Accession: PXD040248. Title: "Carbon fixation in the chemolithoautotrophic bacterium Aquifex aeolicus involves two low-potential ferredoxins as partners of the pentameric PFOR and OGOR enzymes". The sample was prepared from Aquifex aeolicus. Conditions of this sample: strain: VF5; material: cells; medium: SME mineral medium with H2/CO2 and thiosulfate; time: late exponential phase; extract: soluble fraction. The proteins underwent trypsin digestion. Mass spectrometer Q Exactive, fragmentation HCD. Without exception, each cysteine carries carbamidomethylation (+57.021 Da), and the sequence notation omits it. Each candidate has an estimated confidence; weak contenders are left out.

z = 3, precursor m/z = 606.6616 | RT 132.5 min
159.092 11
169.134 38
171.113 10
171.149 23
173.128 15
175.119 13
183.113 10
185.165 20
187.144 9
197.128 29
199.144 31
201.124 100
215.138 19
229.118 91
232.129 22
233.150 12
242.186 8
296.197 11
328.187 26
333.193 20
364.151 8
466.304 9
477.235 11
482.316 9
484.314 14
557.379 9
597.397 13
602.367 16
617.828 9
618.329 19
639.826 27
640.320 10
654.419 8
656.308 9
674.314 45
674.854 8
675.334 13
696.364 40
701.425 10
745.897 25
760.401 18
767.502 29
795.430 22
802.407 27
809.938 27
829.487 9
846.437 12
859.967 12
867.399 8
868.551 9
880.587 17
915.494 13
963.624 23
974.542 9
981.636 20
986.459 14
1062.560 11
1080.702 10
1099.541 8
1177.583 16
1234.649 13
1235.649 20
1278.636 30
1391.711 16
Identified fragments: 333.19 y2 +WK | 674.31 y5 +PDE | 802.41 y6 +K | 915.49 y7 +I | 1062.56 y8 +F | 1177.58 y9 +D | 1278.64 y10 +T | 639.83 y10++ | 1391.71 y11 +L | 696.36 y11++ | 745.90 y12++ +V | 795.43 y13++ +V | 229.12 b2 +VE | 328.19 b3 +V | 656.31 y5-H2O | 201.12 a2 | 171.15 int. VV-CO | 187.14 int. LT-CO | 197.13 int. LT-H2O | 199.14 int. VV | 215.14 int. LT | 364.15 int. TDF | 477.24 int. LTDF | 159.09 imm. W
Match: VEVVLTDFIKPDEWK
Posterior probability: 99%
Molecular formula: C86H132N18O25
Bonds covered: 10 of 14
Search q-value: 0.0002
Organism: Aquifex aeolicus
Neutral mass: 1816.963 Da
Order taken from the database: V1-E2, P11-E13, W14-K15
Looks chimeric with: LKELLGLLTVN (2+), giving 232.13 y2 | 242.19 b2 | 484.31 b4 | 597.40 b5 | 654.42 b6 | 767.50 b7 | 880.59 b8 | 981.64 b9 | 1080.70 b10